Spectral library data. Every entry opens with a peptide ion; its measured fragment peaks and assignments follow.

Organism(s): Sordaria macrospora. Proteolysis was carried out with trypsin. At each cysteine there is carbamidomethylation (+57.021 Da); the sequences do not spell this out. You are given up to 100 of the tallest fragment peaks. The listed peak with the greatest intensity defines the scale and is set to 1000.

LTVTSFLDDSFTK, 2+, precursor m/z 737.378
102.055 34
120.081 309 = immonium F
125.107 17
126.466 14
126.478 14
126.495 15
128.106 38
130.065 16
130.086 44 = y1-NH3+
136.076 68
142.122 144
147.113 86 = y1+
152.107 50
159.091 34
169.133 71
171.076 15 = int TS-H2O
171.113 17
173.128 236 = int TV-CO
175.118 22
183.112 54 = int TV-H2O
187.144 364 = a2+
189.088 16 = int TS
197.128 437 = b2-H2O+
199.109 16
200.103 17
201.123 281 = int TV
207.112 31 = int SF-CO
215.139 443 = b2+
229.118 22 = int LD
230.150 16 = y2-H2O+
233.164 73 = int FL-CO
235.107 51 = int SF
244.164 73
248.160 122 = y2+
251.176 29
257.196 135
261.159 54 = int FL
268.201 20
270.144 48
284.161 79 = int TVT-H2O
296.196 368 = b3-H2O+
302.170 59 = int TVT
305.180 15
314.208 13 = b3+
318.143 46 = int TSF-H2O
336.155 26 = int TSF
348.189 13 = int SFL
353.182 21
370.233 15
371.191 15
385.209 23
395.227 106 = y3+
397.244 59 = b4-H2O+
415.252 67 = b4+
417.214 21
431.232 18
439.256 14
447.154 22
466.266 42
482.259 245 = y4+
484.274 27 = b5-H2O+
500.246 15
519.249 25
534.250 19
543.240 14
578.244 51
597.285 220 = y5+
613.331 19
631.343 26 = b6-H2O+
661.282 16
679.290 26
704.342 23
712.314 375 = y6+
719.344 21
720.332 26
765.349 27
766.323 20
785.339 17
825.396 507 = y7+
826.359 16
895.385 16
913.409 28
954.452 19 = y8-H2O+
957.529 30
972.471 515 = y8+
1041.489 47 = y9-H2O+
1059.256 16
1059.496 775 = y9+
1106.477 18
1107.505 24
1124.539 20
1142.532 90 = y10-H2O+
1160.542 1000 = y10+
1161.531 57
1213.585 21
1230.598 20
1241.594 29 = y11-H2O+
1259.615 422 = y11+
1360.643 65
1370.629 19
Match confidence: 0.99

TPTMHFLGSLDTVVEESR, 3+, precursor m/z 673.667
155.118 10
157.134 23
158.092 13 = y1-NH3+
171.113 42 = a2+
171.150 25 = int VV-CO
173.128 74 = int SL-CO
175.118 53 = y1+
179.955 12
183.112 11 = int SL-H2O
189.087 11 = int DT-CO
199.108 43 = b2+
199.145 11 = int VV
201.124 51 = int SL
213.087 18
217.082 52 = int DT
229.119 48 = int LD
240.134 17
245.125 24 = y2-NH3+
262.151 187 = y2+
270.144 13
285.132 12 = int HF
298.140 17 = int SLD-H2O
310.153 17 = y5++
312.156 17 = int LDT-H2O
316.150 30 = int SLD
326.170 14
330.167 11 = int LDT
358.164 18 = b6++
373.174 41 = int GSLD
391.193 122 = y3+
400.707 12
427.204 19
464.222 11
467.205 14 = int PTMH
468.727 20
477.728 72 = b9-H2O++
486.731 15 = b9++
502.228 19 = y4-H2O+
520.236 342 = y4+
534.267 17 = b10-H2O++
540.261 19 = a5+
550.255 81 = b5-H2O+
568.257 69 = b5+
591.783 59 = b11-H2O++
602.272 27 = y5-NH3+
614.276 23 = int PTMHF
619.305 1000 = y5+
629.310 15
633.310 21
642.309 109 = b12-H2O++
651.311 31 = b12++
677.848 16
687.334 17
697.316 19 = b6-H2O+
715.324 114 = b6+
718.374 275 = y6+
727.360 16 = int PTMHFL
784.380 20
801.403 12 = y7-H2O+
810.396 23 = b7-H2O+
817.469 14
819.420 282 = y7+
828.406 118 = b7+
853.399 30
871.412 33
885.425 66 = b8+
916.435 71 = y8-H2O+
934.451 324 = y8+
935.439 17
945.488 12
954.452 119 = b9-H2O+
955.468 12
966.485 18
972.460 185 = b9+
984.487 13
1002.461 18
1047.527 20 = y9+
1067.525 50 = b10-H2O+
1085.523 50 = b10+
1099.520 16
1173.561 33 = y11-H2O+
1182.547 26 = b11-H2O+
1191.563 50 = y11+
1200.555 289 = b11+
1257.591 20
1283.603 136 = b12-H2O+
1301.609 51 = b12+
1382.659 21 = b13-H2O+
Match confidence: 0.99

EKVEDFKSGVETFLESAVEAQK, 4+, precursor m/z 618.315
171.113 27 = int AV
181.061 24
197.129 14
199.071 25
200.103 35 = int AQ
200.138 16
201.123 36 = int VE-CO
211.144 15
213.087 23
215.140 36 = int LE-CO
215.582 14
222.124 67
224.102 15
229.118 133 = int VE
233.165 62
240.134 386 = b2-H2O+
243.134 110 = int LE
244.129 17 = int SGV
249.124 34 = int TF
257.162 94 = y2-H2O+
258.144 249 = b2+
270.112 15
275.171 141 = y2+
286.141 19 = int GVE
287.664 24 = y5++
300.155 33 = int AVE
301.840 41
306.109 15
311.134 25 = int EAQ-H2O
311.172 16
312.155 43
329.146 16 = int EAQ
330.170 24
331.195 18
339.203 78 = b3-H2O+
341.182 51
346.208 358 = y3+
351.164 33
357.213 154 = b3+
369.177 79
373.174 32 = int SGVE
374.210 28
387.191 57
440.212 25
441.250 88
457.238 64 = y4-H2O+
458.227 101 = y4-NH3+
468.245 84 = b4-H2O+
475.251 502 = y4+
486.254 34 = b4+
498.220 27
501.269 30
519.281 21
539.274 20
557.292 22 = y5-NH3+
565.264 19
574.320 661 = y5+
583.269 73 = b5-H2O+
584.296 60
601.288 115 = b5+
602.308 101
624.810 32 = b11++
645.356 379 = y6+
657.322 61
703.356 21
714.379 27 = y7-H2O+
715.365 36 = y7-NH3+
725.846 23
730.342 118 = b6-H2O+
731.358 112
732.387 1000 = y7+
735.370 23
740.362 24 = b13-NH3++
748.345 102 = b6+
748.867 34 = b13++
749.381 233
763.367 26
766.376 24
796.413 26 = b14-H2O++
801.488 23
843.418 221 = y8-H2O+
846.379 26
858.430 37 = b7-H2O+
861.430 704 = y8+
863.447 31
876.453 30 = b7+
896.435 34
974.505 104 = y9+
975.494 42
1092.530 25
1119.555 28 = b10+
1220.620 50 = a11+
1221.569 30
1230.575 28
1239.565 45
1248.604 42 = b11+
1331.649 343 = b12-H2O+
1349.651 161 = b12+
1468.730 62
1478.714 211 = b13-H2O+
Match confidence: 0.99

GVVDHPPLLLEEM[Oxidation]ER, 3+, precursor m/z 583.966
126.466 41
126.486 26
129.102 857 = a2+
136.313 20
144.019 23
156.077 32
157.097 159 = b2+
159.113 143
163.071 82
169.133 40
173.128 22
175.118 172 = y1+
187.107 26
190.355 24
196.512 132
197.164 25
199.179 63
202.082 48
207.112 37
211.144 44 = int PL
215.139 71 = int LE-CO
218.151 34
233.128 33
235.118 23 = int HP
243.135 72 = int LE
253.093 52 = int DH
277.113 67
301.787 33
301.830 131
304.162 80 = y2+
308.199 82 = int PPL
315.168 26
352.162 192 = int VDH
387.197 41 = y3-CH4SO+
389.181 255
394.227 33
405.181 23
421.282 117 = int PPLL
451.196 131 = y3+
480.253 64 = a5+
481.250 16
488.250 119
508.253 250 = b5+
516.239 268 = y4-CH4SO+
557.265 32
562.228 35 = y4-H2O+
575.287 123
580.239 461 = y4+
590.322 48
605.308 66 = b6+
621.823 31 = y10++
622.320 150
627.268 48
645.282 703 = y5-CH4SO+
659.345 107
670.350 37
672.297 28
691.266 84 = y5-H2O+
709.281 1000 = y5+
756.360 61
758.367 435 = y6-CH4SO+
781.447 60
787.443 178 = a8+
797.900 37
802.408 38
815.441 675 = b8+
822.368 517 = y6+
829.452 53
871.449 80 = y7-CH4SO+
882.440 45
900.518 59
901.531 65
910.507 42 = b9-H2O+
928.525 620 = b9+
935.432 75
936.470 42
1041.600 49 = b10+
1082.577 61
1146.571 35
1178.633 169 = y10-CH4SO+
1242.619 137
Match confidence: 0.99

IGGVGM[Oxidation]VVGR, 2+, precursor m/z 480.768
70.066 14
72.081 173 = immonium V
84.082 30
86.097 1000 = immonium L/I
110.072 25
120.081 35
126.437 14
129.102 200 = int GV-CO
136.076 171
137.133 43
143.118 52 = a2+
147.114 11
157.097 36 = int GV
159.077 18
171.113 189 = b2+
175.119 50 = y1+
185.165 26
186.123 59
196.489 14
196.512 14
205.065 24 = int GM[Oxidation]
207.113 73
214.118 64 = int GGV
228.134 272 = b3+
232.140 116 = y2+
235.108 27
261.155 39
271.139 15 = int GGVG
299.207 214 = a4+
304.130 17 = int VGM[Oxidation]
317.670 17 = y6++
327.203 29 = b4+
331.208 102 = y3+
356.230 12
378.198 13
430.277 137 = y4+
513.310 46
517.251 10
543.311 13
570.335 373 = y6-CH4SO+
577.314 59 = y5+
598.299 36
634.334 496 = y6+
663.346 58
669.403 30 = y7-CH4SO+
726.423 135 = y8-CH4SO+
727.338 42
733.404 40 = y7+
734.388 16
748.403 11
783.444 323 = y9-CH4SO+
784.458 11
790.428 90 = y8+
829.436 10
847.444 315 = y9+
854.531 11
922.791 11
Match confidence: 0.99